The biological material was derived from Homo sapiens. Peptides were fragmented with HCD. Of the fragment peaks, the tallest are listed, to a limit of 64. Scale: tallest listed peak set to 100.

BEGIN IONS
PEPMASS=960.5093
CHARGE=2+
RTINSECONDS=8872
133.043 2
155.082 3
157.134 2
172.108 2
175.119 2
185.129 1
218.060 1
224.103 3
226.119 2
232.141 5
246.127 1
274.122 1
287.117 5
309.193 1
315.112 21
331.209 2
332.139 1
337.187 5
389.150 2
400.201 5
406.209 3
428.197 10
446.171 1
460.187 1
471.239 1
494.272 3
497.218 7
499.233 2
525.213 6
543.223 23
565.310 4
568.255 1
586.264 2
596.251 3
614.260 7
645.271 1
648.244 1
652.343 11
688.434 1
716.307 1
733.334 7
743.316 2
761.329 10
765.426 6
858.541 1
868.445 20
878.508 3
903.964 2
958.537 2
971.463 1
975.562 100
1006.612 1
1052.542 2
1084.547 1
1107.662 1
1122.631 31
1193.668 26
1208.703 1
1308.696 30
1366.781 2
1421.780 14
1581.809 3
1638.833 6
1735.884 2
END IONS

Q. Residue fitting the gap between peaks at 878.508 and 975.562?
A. That is a gap of 97.054, so it matches proline (P) (residue mass 97.053).

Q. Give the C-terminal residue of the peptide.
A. R, arginine.

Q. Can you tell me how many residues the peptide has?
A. 18 amino acid residues.

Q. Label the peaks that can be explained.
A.
133.043,immonium C(cam)
155.082,PG internal
157.134,a2
175.119,y1
185.129,b2
218.060,GC[Carbamidomethyl] internal
226.119,APG internal
232.141,y2
246.127,C[Carbamidomethyl]L-CO internal
274.122,C[Carbamidomethyl]L internal
315.112,PGC[Carbamidomethyl] internal
331.209,y3
389.150,C[Carbamidomethyl]LD internal
428.197,PGC[Carbamidomethyl]L internal
446.171,GC[Carbamidomethyl]LD internal
460.187,C[Carbamidomethyl]LDA internal
471.239,a5
494.272,y4
499.233,b5
543.223,PGC[Carbamidomethyl]LD internal
565.310,y5
614.260,PGC[Carbamidomethyl]LDA internal
652.343,y6
765.426,y7
868.445,y16²⁺
878.508,y8
903.964,y17²⁺
958.537,y9-NH3
975.562,y9
1122.631,y10
1193.668,y11
1308.696,y12
1421.780,y13
1581.809,y14
1638.833,y15
1735.884,y16

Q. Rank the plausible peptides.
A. LAPGC[Carbamidomethyl]LDAFPLLSAYVGR
Match confidence: 0.99

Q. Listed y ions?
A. y1, y2, y3, y4, y5, y6, y7, y8, y9, y10, y11, y12, y13, y14, y15, y16 and y17.

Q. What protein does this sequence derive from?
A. Glutathione S-transferase P (GSTP1, P09211), residues 166 to 183.

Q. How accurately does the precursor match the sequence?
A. Calculation gives m/z 960.5060, hence an error of +3.4 ppm.